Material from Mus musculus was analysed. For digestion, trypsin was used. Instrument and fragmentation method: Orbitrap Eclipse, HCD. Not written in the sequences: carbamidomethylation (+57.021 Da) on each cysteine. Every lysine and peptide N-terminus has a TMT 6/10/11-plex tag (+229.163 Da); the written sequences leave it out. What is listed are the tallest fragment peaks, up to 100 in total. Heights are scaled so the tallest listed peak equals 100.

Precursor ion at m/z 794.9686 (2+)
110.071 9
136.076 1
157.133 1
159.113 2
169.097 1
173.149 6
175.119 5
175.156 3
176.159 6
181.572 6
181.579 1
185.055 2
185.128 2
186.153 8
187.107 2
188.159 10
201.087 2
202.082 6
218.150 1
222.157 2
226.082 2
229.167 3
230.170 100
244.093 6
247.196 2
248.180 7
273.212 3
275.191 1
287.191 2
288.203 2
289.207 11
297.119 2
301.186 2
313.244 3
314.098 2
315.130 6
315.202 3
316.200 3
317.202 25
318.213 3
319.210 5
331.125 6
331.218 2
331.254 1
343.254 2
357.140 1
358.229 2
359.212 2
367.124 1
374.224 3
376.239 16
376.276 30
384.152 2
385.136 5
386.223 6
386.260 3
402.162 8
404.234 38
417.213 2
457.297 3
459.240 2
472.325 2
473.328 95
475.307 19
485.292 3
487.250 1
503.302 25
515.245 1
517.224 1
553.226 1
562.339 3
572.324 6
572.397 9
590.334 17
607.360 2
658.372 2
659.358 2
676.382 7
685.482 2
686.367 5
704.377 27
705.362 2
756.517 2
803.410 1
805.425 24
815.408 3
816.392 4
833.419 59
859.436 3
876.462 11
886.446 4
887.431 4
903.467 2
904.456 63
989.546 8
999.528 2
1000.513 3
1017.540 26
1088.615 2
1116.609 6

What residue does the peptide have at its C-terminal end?
It is lysine (K).

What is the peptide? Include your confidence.
SSVSNEALVPK
ID confidence: secure

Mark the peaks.
* 376.276 = y1
* 473.328 = y2
* 572.397 = y3
* 685.482 = y4
* 756.517 = y5
* 317.202 = b1
* 404.234 = b2
* 503.302 = b3
* 590.334 = b4
* 704.377 = b5
* 833.419 = b6
* 904.456 = b7
* 1017.540 = b8
* 1116.609 = b9
* 386.223 = b2-18
* 485.292 = b3-18
* 572.324 = b4-18
* 686.367 = b5-18
* 815.408 = b6-18
* 816.392 = b6-17
* 886.446 = b7-18
* 887.431 = b7-17
* 999.528 = b8-18
* 1000.513 = b8-17
* 289.207 = a1
* 376.239 = a2
* 475.307 = a3
* 562.339 = a4
* 676.382 = a5
* 805.425 = a6
* 876.462 = a7
* 989.546 = a8
* 1088.615 = a9
* 157.133 = internal AL-28
* 159.113 = internal SV-28
* 169.097 = internal SV-18
* 185.128 = internal AL
* 187.107 = internal SV
* 201.087 = internal EA
* 202.082 = internal SN
* 226.082 = internal NE-18
* 244.093 = internal NE
* 297.119 = internal NEA-18
* 315.130 = internal NEA
* 331.125 = internal SNE
* 402.162 = internal SNEA
* 230.170 = tag ion

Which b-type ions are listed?
b1, b2, b3, b4, b5, b6, b7, b8 and b9.

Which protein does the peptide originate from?
Required for meiotic nuclear division protein 1 homolog (Rmnd1, Q8CI78), residues 129 to 139.